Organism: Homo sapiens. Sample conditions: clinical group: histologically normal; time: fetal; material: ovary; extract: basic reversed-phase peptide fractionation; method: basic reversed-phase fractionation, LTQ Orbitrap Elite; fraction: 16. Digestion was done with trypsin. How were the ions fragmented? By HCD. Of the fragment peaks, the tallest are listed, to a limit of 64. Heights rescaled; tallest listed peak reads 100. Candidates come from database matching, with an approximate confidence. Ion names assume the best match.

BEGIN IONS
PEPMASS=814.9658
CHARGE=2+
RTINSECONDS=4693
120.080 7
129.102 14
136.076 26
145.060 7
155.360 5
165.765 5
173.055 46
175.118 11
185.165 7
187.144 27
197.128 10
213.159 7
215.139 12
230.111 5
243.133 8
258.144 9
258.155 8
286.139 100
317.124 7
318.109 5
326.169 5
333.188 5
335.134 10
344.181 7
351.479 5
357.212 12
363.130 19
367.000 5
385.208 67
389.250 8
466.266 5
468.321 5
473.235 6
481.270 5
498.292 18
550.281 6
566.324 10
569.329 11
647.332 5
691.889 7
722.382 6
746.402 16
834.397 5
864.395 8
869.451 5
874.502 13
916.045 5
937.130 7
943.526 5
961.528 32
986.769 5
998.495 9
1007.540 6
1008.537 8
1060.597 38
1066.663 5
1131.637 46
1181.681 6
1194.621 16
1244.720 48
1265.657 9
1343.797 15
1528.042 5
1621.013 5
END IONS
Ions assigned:
m/z 286.139: b_2
m/z 385.208: b_3
m/z 1244.720: y_11
m/z 1131.637: y_10
m/z 173.055: b_1
m/z 1060.597: y_9
m/z 961.528: y_8
m/z 187.144: int LT-CO
m/z 498.292: b_4
m/z 746.402: y_6
m/z 1343.797: y_12
m/z 874.502: y_7
m/z 357.212: a_3
m/z 215.139: int LT
m/z 175.118: y_1
m/z 569.329: b_5
m/z 566.324: y_10(2+)
m/z 197.128: int LT-H2O
m/z 258.144: a_2
m/z 389.250: y_3
m/z 258.155: y_2-H2O
m/z 243.133: int EL
m/z 213.159: int LV
m/z 145.060: a_1
m/z 344.181: int ELT
m/z 185.165: int LV-CO
m/z 647.332: y_5
m/z 326.169: int ELT-H2O
m/z 943.526: y_8-H2O
m/z 481.270: y_8(2+)
Match: [Carbamyl]-ELVLAVSKVEELTR (firm)
Elemental formula: C71H125N19O24 | Theoretical neutral mass: 1627.9145 Da | Error: +1.6 ppm | Intensity explained: 71% | Source protein: Apoptosis-stimulating of p53 protein 2 (TP53BP2, Q13625) | Residues: 227-240 | Taxon: Homo sapiens